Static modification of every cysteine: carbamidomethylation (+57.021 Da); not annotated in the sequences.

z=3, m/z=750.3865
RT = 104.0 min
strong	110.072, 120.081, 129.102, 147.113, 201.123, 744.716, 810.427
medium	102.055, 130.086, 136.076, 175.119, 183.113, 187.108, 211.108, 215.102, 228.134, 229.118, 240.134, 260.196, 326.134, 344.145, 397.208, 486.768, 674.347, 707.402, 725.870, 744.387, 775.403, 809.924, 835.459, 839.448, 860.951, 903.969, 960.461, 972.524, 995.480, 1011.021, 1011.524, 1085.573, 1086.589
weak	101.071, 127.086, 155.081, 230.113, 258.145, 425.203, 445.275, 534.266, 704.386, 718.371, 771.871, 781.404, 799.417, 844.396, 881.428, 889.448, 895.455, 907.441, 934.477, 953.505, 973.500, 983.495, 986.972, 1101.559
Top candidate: EVDVEKVTTFEHQYVNAIK
Estimated probability: 0.99
Molecular formula: C101H157N25O33 | Monoisotopic mass: 2248.1376 Da | Backbone bonds with an ion: 13 of 18 | Protein: Guanine nucleotide-binding protein subunit alpha-11 (Gna11, P21278) | Protein positions: 115-133 | Order taken from the database: E1-V2, T8-F10, Y14-V15, N16-A17
Peaks accounted for:
a2	201.12
y1	147.11
y1-18	129.10
p-17^3	744.72
imm H	110.07
imm F	120.08
p-18^3	744.39
y1-17	130.09
b3	344.15
y17^2 iso1	1011.52
b3-18	326.13
b2-18	211.11
y17^2	1011.02
y15^2	903.97
y13^2	775.40
imm Y	136.08
y6	707.40
int(EK-18)	240.13
int(VD-28)	187.11
y14^2	839.45
y8	972.52
b2	229.12
y7	835.46
y12^2	725.87
y8^2	486.77
y2	260.20
a1	102.06
int(VD)	215.10
b17^2	995.48
y17^3	674.35
b4-18	425.20
b14-18^2	844.40
int(EK)	258.15
b17-17^2	986.97
imm Q	101.07
b7-18	781.40
y4	445.28
y15-17^2	895.46
b7	799.42
y9	1101.56
b13^2	771.87
y16^2	953.51
b9-18	983.50

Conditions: The biological source of the sample is Mus musculus. Recorded for this sample: genotype: wild type; material: forebrain; extract: integral membrane fraction (carbonate-extracted); time: adult. Protease for the digest: trypsin.